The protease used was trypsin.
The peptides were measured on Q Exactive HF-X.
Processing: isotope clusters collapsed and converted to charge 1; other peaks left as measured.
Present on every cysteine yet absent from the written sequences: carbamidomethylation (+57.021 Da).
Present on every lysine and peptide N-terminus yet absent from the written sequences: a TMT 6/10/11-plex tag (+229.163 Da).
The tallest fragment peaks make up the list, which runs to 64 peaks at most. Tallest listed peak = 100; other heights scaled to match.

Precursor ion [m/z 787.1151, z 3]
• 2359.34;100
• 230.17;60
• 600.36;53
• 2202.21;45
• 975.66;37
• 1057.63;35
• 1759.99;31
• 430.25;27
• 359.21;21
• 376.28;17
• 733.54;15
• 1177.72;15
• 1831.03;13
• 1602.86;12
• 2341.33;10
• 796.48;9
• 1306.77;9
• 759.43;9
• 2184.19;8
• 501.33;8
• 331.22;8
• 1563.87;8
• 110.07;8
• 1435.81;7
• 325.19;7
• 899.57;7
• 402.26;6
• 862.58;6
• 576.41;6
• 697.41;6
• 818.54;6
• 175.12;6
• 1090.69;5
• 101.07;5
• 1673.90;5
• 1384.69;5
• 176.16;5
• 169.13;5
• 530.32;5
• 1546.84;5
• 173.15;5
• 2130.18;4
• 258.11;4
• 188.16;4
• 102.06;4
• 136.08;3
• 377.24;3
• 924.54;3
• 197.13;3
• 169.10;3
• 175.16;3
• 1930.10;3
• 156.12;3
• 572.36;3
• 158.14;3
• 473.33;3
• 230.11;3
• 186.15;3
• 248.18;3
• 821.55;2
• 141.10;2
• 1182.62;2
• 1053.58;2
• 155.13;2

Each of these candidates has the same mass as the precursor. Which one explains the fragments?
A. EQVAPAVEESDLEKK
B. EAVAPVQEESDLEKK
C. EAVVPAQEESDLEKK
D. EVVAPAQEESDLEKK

B, i.e. EAVAPVQEESDLEKK. How many b and y ions match? 13 for A, 21 for B, 18 for C and 15 for D.

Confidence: secure
Assigned peaks:
mz,ion
101.07,imm. Q
102.06,imm. E
141.10,internal AP-CO
169.10,internal AP
169.13,internal PV-CO
197.13,internal PV
230.11,internal QE-CO
230.17,tag ion
258.11,internal QE
325.19,internal PVQ
331.22,a1
359.21,b1
376.28,y1
402.26,a2
430.25,b2
501.33,a3
572.36,a4
600.36,b4
697.41,b5
733.54,y2
796.48,b6
862.58,y3
924.54,b7
975.66,y4
1053.58,b8
1090.69,y5
1177.72,y6
1182.62,b9
1306.77,y7
1384.69,b11
1435.81,y8
1546.84,y9-NH3
1563.87,y9
1759.99,y11
1831.03,y12
1930.10,y13
2359.34,precursor